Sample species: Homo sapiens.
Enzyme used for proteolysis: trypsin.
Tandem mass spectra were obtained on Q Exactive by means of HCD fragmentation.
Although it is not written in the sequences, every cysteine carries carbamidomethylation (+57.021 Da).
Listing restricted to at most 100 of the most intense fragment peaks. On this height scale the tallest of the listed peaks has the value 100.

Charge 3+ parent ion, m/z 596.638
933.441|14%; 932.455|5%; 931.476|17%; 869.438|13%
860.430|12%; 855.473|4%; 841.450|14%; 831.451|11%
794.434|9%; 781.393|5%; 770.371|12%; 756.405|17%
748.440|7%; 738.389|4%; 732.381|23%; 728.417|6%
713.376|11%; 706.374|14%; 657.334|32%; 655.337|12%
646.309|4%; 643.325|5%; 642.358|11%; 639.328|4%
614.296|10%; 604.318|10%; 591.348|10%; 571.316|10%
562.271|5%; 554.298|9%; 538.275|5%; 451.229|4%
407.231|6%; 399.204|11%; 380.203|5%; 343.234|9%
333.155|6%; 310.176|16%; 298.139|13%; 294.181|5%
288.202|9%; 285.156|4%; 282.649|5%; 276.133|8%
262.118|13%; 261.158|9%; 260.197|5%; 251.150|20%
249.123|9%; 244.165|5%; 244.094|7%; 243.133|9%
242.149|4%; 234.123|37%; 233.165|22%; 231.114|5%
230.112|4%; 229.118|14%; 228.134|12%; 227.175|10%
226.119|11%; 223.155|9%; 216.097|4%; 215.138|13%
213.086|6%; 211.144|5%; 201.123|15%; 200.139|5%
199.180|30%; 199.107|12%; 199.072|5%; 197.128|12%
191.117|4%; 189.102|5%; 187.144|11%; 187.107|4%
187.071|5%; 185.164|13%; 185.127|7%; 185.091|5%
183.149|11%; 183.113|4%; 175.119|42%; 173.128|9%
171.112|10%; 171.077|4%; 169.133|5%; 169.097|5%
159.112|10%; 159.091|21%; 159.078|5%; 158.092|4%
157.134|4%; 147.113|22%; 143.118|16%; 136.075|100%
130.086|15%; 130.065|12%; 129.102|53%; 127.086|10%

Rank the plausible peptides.
1) HLFTTGVVYDTFM(+15.99)LK - 99%

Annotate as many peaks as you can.
136.075 Imm-Y, 129.102 y(1)-H2O, 657.334 b(6), 147.113 y(1), 251.150 b(2), 756.405 b(7), 130.086 y(1)-NH3, 706.374 y(6)-CH4SO, 933.441 y(7), 869.438 y(7)-CH4SO, 770.371 y(6), 591.348 y(5)-CH4SO, 554.298 y(4), 343.234 y(3)-CH4SO, 223.155 a(2), 407.231 y(3), 380.203 b(3)-H2O, 260.197 y(2), 738.389 b(7)-H2O, 855.473 b(8), 639.328 b(6)-H2O
Probably mixed in: RSVLDAAQIVGLNCLR (3+), giving 175.119 y(1), 288.202 y(2), 571.316 b(5), 642.358 b(6), 732.381 y(6), 831.451 y(7), 841.450 b(8)